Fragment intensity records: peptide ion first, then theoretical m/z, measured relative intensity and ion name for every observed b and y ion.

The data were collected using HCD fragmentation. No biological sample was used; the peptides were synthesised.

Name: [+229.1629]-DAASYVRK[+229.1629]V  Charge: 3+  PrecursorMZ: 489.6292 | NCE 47
118.086	2	y1+
316.226	3	y3++
345.197	57	b1+
365.760	2	y4++
416.234	65	b2+
447.292	2	y5++
475.344	44	y2+
487.271	80	b3+
490.808	1	y6++
496.772	5	b7++
526.327	4	y7++
561.845	15	y8++
574.303	100	b4+
631.445	2	y3+
730.514	1	y4+
737.367	22	b5+
836.435	8	b6+
980.609	2	y6+
992.536	2	b7+

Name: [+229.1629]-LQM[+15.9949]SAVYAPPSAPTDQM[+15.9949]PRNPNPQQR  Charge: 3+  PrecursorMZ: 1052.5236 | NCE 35
175.119	41	y1+
303.178	4	y2+
343.254	62	b1+
471.313	51	b2+
528.289	22	y4+
553.794	30	y9++
618.348	8	b3+
627.312	3	y10++
691.341	49	y11++
705.380	11	b4+
739.385	45	y6+
748.855	1	y12++
776.417	30	b5+
799.379	1	y13++
847.905	4	y14++
853.427	24	y7+
875.486	39	b6+
883.424	3	y15++
1023.992	22	y18++
1038.549	33	b7+
1059.511	7	y19++
1106.581	7	y9+
1109.586	100	b8+
1141.043	11	y20++
1226.095	5	y22++
1269.611	5	y23++
1381.675	4	y11+
1427.197	4	b24++
1774.888	3	b15+

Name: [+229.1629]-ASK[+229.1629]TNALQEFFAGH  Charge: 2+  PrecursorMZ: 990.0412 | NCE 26
156.077	30	y1+
213.098	33	y2+
284.135	22	y3+
301.207	4	b1+
388.239	2	b2+
431.204	23	y4+
578.272	18	y5+
636.887	8	b8++
701.409	24	b9++
707.315	11	y6+
745.497	3	b3+
774.943	38	b10++
835.373	7	y7+
839.941	3	y13++
848.477	67	b11++
883.996	87	b12++
912.506	100	b13++
948.457	4	y8+
960.588	6	b5+
1019.495	6	y9+
1031.625	7	b6+
1144.709	12	b7+
1272.768	13	b8+
1401.810	13	b9+
1548.879	11	b10+
1695.947	8	b11+
1766.984	8	b12+
1824.006	7	b13+

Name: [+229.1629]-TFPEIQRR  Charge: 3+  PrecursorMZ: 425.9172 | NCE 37
166.114	1	y2++
175.119	100	y1+
230.143	3	y3++
286.685	29	y4++
331.218	47	b1+
351.206	3	y5++
399.733	26	y6++
459.279	7	y3+
473.267	16	y7++
478.286	98	b2+
551.316	16	b7++
572.363	6	y4+
575.339	5	b3+
701.405	3	y5+
704.382	31	b4+
798.458	10	y6+
945.526	5	y7+